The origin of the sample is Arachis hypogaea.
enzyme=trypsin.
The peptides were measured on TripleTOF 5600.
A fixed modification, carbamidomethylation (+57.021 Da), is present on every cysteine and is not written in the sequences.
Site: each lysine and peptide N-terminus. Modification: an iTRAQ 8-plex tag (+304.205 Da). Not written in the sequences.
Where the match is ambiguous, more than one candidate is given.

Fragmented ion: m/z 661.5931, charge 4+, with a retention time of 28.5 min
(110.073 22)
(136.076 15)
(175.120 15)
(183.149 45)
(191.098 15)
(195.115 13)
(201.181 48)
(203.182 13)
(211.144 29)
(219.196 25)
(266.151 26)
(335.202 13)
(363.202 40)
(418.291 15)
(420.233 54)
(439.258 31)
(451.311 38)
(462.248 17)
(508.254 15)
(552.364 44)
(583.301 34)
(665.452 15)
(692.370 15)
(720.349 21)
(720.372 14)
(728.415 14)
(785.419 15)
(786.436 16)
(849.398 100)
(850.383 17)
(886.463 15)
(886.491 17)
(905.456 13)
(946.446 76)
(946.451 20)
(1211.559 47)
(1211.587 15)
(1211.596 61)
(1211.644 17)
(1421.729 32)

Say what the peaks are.
- y(1)+, 451.311
- y(2)+, 552.364
- y(3)+, 665.452
- b(1)+, 420.233
- b(2)+, 583.301
- b(4)+, 849.398
- b(5)+, 946.451
- b(8)+, 1211.596
- b(10)+, 1421.729
- a(3)+, 692.370
- int(PL-CO), 183.149
- int(PL), 211.144
- int(PPA), 266.151
- int(PPPA), 363.202
- imm(H), 110.073
- imm(Y), 136.076

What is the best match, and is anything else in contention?
DYHEPPPAPLIDAEELTK
Confidence in the match: high, 99%

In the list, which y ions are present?
y1, y2 and y3.